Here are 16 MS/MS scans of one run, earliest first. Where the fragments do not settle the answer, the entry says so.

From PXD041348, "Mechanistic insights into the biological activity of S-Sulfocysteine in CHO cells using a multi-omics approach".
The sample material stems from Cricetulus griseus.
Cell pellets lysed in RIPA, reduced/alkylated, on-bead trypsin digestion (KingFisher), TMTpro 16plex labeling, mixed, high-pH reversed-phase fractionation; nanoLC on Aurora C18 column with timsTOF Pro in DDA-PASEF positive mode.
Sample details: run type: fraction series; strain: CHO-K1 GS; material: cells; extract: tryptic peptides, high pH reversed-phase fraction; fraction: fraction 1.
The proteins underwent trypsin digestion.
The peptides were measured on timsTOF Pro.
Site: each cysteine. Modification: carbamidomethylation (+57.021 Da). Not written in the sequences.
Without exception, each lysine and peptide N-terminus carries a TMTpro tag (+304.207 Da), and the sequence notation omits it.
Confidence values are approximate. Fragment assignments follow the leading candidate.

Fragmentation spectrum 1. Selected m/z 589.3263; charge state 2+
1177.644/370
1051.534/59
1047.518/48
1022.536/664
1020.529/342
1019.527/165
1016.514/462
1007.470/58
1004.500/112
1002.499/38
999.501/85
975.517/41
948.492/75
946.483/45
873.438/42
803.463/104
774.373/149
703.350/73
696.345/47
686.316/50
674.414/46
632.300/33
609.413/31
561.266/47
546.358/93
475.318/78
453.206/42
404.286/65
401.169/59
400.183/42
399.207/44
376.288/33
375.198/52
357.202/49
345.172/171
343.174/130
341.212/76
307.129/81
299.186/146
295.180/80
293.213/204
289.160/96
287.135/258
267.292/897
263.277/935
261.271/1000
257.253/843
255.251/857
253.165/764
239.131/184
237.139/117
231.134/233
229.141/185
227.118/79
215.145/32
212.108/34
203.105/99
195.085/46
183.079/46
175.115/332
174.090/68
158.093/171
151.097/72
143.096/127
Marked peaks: prec 1177.644, y2-NH3 287.135, y1-NH3 158.093, y7 774.373, b5 803.463, b3 546.358, b2 475.318, b1 404.286, y3 375.198, y6-NH3 686.316, b4 674.414, y5 632.300, a1 376.288
Best candidate: VAAQEAER (90%)
Cleavages seen: 5 of 7 | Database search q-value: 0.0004

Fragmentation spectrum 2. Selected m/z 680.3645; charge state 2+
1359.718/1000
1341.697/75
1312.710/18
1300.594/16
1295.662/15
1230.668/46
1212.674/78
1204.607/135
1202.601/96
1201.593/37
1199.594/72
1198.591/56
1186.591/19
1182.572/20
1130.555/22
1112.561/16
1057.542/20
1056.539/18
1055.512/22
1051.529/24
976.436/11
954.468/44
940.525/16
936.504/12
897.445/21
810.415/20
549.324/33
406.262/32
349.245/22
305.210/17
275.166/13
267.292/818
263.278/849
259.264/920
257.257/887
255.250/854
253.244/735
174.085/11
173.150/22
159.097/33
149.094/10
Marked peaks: prec 1359.718, b6 1212.674, y6 954.468, b5++ 549.324, b1 406.262, y5 897.445, y4 810.415
Best candidate: TGSKDDE (90%)
Cleavages seen: 5 of 6 | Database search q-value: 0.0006

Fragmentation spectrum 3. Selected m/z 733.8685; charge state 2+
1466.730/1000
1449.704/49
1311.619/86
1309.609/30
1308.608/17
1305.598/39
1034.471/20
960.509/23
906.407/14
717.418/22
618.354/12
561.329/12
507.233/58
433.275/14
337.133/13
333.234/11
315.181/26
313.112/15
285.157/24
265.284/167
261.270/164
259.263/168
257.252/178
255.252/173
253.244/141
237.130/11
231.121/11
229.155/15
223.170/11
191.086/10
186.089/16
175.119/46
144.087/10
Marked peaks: prec 1466.730, y4 507.233, y1 175.119, b6 960.509, b4 717.418, y9 1034.471, b1 433.275, y8 906.407, b3 618.354, b2 561.329
Best candidate: QQGVQDSMNR (90%)
Cleavages seen: 6 of 9 | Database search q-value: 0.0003

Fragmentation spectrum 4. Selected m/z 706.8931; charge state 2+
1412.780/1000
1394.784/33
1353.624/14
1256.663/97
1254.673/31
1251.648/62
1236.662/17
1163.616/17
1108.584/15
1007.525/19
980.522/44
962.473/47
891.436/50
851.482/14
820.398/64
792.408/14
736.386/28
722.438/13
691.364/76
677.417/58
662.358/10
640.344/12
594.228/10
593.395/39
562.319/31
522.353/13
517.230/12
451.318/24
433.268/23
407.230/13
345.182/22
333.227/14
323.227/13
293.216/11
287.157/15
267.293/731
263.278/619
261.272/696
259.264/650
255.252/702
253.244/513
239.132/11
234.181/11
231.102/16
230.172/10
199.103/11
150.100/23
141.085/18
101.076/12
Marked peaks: prec 1412.780, b3 691.364, b4 820.398, b5 891.436, b6 962.473, y6 980.522, y3 593.395, b2 562.319, y1 451.318, b1 433.268, y5 851.482, a4 792.408, y4 722.438, y2 522.353
Best candidate: QEEEAAK (90%)
Cleavages seen: 6 of 6 | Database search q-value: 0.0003

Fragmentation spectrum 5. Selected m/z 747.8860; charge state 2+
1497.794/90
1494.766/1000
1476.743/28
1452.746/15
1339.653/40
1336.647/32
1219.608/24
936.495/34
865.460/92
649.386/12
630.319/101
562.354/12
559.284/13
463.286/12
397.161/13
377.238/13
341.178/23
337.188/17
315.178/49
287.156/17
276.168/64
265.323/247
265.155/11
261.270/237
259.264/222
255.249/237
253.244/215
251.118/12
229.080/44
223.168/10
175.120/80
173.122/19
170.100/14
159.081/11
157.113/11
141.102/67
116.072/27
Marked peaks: prec 1494.766, y6 630.319, b6 865.460, y1 175.120, y2 276.168, b7 936.495, b10 1219.608, y5 559.284, b4 649.386, b2 463.286, b3 562.354
Best candidate: GTVSTDAPADTR (90%)
Cleavages seen: 7 of 11 | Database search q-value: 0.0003

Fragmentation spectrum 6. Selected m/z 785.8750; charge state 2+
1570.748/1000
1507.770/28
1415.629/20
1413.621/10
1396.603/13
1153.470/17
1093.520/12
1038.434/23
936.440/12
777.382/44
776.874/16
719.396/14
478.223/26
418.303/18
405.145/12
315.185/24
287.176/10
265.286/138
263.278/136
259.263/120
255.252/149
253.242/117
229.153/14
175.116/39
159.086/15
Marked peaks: prec 1570.748, y1 175.116, y4 478.223, y10 1038.434, b1 418.303, y11 1153.470, prec-H2O++ 776.874, b4 719.396, b8 1093.520
Best candidate: IDGETASDSESR (90%)
Cleavages seen: 5 of 11 | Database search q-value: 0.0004

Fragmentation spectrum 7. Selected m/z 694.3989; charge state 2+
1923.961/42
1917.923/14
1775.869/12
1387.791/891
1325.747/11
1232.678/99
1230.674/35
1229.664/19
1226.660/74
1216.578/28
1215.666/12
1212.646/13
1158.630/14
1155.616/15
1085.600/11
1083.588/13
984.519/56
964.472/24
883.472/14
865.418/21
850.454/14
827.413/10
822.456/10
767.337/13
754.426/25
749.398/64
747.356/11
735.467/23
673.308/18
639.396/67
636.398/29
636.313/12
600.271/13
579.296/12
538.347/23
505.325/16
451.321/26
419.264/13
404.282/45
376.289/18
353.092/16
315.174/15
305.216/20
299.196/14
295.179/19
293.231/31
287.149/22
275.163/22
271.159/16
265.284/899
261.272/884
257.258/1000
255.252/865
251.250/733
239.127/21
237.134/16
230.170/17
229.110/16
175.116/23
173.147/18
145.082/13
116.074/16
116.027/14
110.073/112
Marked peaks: prec 1387.791, y3 639.396, b4 749.398, y6 984.519, b1 404.282, y1 451.321, y4 754.426, y2 538.347, cleaved tag 305.216, a1 376.289, b2 505.325, b5 850.454, y5 883.472, a5 822.456
Best candidate: VTEDTSK (90%)
Cleavages seen: 6 of 6 | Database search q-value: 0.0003

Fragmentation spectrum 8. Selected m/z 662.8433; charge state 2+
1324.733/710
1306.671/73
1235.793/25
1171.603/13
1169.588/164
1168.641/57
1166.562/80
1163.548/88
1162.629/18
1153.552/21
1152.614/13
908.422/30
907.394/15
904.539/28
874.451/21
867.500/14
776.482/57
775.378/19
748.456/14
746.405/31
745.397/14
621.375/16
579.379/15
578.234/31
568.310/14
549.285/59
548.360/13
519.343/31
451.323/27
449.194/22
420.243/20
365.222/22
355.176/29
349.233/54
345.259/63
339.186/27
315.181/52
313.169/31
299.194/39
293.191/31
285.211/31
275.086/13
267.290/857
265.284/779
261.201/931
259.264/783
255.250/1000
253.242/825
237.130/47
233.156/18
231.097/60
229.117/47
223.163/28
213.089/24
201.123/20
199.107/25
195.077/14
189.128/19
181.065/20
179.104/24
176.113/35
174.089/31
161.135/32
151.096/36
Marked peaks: y4 578.234, b2 519.343, y3 449.194, y7 907.394
Best candidate: LTVEENCR (90%)
Cleavages seen: 4 of 7 | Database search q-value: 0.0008

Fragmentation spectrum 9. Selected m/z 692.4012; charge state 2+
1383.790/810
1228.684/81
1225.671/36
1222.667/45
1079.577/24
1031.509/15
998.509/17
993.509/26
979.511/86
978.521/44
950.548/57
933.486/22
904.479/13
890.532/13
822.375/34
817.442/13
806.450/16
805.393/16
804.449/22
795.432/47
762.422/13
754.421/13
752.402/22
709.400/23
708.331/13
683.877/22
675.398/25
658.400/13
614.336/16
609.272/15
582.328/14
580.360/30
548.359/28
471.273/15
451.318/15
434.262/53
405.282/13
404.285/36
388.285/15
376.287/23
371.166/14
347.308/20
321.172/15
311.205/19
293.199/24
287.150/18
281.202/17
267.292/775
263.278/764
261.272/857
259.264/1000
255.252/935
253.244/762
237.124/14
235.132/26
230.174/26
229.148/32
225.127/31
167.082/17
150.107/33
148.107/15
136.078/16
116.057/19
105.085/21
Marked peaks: prec 1383.790, y6 950.548, b1 434.262, y2 580.360, b4 675.398, y3 709.400, b6 933.486, b5 804.449, prec-NH3++ 683.877, y1 451.318
Best candidate: EIAGEEK (80%) / LAEGEEK (10%)

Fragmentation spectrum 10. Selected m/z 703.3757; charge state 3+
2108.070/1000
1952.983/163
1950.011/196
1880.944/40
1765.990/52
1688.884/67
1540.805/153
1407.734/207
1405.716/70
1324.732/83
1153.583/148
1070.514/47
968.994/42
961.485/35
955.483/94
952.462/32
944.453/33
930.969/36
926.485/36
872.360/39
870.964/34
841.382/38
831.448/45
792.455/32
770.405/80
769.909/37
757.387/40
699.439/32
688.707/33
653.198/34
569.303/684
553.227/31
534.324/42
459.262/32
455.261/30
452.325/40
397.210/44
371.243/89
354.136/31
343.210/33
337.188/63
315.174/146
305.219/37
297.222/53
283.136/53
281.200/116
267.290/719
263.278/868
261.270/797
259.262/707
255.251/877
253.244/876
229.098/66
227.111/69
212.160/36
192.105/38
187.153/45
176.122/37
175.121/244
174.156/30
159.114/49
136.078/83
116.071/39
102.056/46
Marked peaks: y5 569.303, y1 175.121, b8-NH3 1407.734, y9 955.483, b9++ 770.405, y13 1688.884, y10 1070.514, Imm-E 102.056, y1 M+1 176.122, y3 343.210
Best candidate: DKADDVATDPEPAR (90%)
Cleavages seen: 6 of 13 | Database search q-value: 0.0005

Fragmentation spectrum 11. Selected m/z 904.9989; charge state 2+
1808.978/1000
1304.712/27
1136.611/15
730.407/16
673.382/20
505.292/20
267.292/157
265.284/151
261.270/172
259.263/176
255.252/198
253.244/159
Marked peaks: prec 1808.978, y10 1304.712, b2 505.292, b4 673.382, b5 730.407, y8 1136.611
Best candidate: AEPAGPETTEAK (90%)
Cleavages seen: 3 of 11 | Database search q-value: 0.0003

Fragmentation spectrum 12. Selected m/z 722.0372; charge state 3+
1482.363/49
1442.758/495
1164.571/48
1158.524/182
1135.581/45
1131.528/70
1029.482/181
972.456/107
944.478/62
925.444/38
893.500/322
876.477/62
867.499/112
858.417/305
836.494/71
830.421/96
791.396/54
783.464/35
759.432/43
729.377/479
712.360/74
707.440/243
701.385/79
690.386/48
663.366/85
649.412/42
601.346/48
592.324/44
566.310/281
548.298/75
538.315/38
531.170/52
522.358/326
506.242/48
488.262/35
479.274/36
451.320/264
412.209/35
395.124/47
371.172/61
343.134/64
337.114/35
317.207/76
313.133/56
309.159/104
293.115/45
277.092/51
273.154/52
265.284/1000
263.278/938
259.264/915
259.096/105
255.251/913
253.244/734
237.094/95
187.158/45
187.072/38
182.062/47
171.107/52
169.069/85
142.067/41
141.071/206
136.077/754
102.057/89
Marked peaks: Imm-Y 136.077, b4 729.377, y2 522.358, y6 893.500, b5 858.417, b3 566.310, y1 451.320, y4 707.440, b8 1158.524, b7 1029.482, b6 972.456, a5 830.421, b3-H2O 548.298, y6-NH3 876.477, y12-NH3++ 791.396, a3 538.315, b2 479.274
Best candidate: SSSYENGEIGEGQAK (99%)
Cleavages seen: 11 of 14 | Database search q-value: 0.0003

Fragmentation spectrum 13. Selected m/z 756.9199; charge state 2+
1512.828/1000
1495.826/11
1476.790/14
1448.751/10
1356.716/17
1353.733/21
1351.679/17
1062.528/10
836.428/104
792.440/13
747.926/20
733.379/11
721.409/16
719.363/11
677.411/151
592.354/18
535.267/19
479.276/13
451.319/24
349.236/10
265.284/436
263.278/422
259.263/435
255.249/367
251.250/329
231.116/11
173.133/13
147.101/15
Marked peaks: prec 1512.828, y3 677.411, b5 836.428, y1 451.319, prec-H2O++ 747.926, b3 592.354, b4 721.409, b2 479.276, y4 792.440, b7 1062.528
Best candidate: SSLEDPEK (90%)
Cleavages seen: 5 of 7 | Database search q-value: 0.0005

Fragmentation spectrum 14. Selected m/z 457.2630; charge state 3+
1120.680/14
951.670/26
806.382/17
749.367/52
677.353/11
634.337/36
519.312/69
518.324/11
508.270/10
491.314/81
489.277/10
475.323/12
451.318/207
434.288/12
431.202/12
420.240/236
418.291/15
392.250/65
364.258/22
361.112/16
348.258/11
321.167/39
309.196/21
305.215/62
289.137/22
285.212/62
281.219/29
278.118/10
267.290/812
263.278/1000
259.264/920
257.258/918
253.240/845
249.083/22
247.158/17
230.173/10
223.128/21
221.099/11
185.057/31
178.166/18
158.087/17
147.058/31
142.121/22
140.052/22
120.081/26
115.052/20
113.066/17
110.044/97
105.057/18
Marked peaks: b1 420.240, y1 451.318, a2 491.314, b2 519.312, a1 392.250, cleaved tag 305.215, b4 749.367, b3 634.337, b5 806.382, y1-NH3 434.288
Best candidate: DVDDGLK (90%)
Cleavages seen: 6 of 6 | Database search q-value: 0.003

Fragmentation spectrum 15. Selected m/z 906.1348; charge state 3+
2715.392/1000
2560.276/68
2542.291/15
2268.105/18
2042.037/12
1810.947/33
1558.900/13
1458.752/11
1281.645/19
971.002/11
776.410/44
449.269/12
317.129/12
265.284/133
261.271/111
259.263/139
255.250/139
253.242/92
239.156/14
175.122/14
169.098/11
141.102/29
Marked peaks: b5 776.410, b19 2542.291, y1 175.122, y16 2042.037, b2 449.269, y15++ 971.002
Best candidate: GSPETPATDVFSATEEGEKR (60%)

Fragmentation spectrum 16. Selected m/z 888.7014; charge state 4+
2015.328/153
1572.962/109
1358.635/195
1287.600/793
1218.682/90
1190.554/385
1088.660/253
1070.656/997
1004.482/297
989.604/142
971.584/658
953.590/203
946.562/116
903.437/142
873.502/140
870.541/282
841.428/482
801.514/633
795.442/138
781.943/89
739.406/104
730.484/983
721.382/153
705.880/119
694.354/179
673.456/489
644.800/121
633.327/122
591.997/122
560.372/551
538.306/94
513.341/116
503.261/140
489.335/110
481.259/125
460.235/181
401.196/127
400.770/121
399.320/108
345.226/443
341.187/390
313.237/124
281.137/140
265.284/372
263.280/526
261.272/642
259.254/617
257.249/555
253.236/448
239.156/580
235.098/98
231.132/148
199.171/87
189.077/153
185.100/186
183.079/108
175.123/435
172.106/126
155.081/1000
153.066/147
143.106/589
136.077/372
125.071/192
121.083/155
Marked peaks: PG internal 155.081, b9-H2O 1070.656, b5 730.484, y11 1287.600, b8-H2O 971.584, b6 801.514, b3 560.372, b4 673.456, y7 841.428, y3 345.226, y10 1190.554, Imm-Y 136.077, y8 1004.482, b7-H2O 870.541, b9 1088.660, y12 1358.635, y6 694.354, b8 989.604, b2 489.335
Best candidate: ALALGASTVMMGSLLAATTEAPGEYFFSDGIR (90%)
Cleavages seen: 14 of 31 | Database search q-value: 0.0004